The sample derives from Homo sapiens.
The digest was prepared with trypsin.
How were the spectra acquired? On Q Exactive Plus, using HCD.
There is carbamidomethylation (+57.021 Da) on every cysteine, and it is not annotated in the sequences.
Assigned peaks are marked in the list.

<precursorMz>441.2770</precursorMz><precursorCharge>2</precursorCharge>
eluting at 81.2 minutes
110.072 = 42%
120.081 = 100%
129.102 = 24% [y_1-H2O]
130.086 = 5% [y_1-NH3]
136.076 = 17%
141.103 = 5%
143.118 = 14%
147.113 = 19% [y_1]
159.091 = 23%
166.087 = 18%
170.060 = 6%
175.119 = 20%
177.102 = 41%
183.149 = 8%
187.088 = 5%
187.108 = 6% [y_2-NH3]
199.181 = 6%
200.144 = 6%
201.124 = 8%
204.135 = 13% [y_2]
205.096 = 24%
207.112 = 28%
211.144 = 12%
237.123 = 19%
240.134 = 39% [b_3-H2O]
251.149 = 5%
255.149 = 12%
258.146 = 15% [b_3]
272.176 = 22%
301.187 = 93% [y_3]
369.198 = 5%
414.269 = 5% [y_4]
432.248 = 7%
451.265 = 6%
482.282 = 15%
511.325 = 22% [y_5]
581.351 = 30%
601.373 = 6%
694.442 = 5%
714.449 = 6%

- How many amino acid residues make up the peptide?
  9 residues long.

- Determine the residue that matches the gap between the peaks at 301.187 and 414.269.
  The difference is 113.082, which corresponds to leucine or isoleucine (L/I), residue mass 113.084.

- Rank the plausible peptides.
  GSLLPIPGK, probability 0.99

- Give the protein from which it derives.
  Protein YIPF1 (YIPF1, Q9Y548), residues 99 to 107.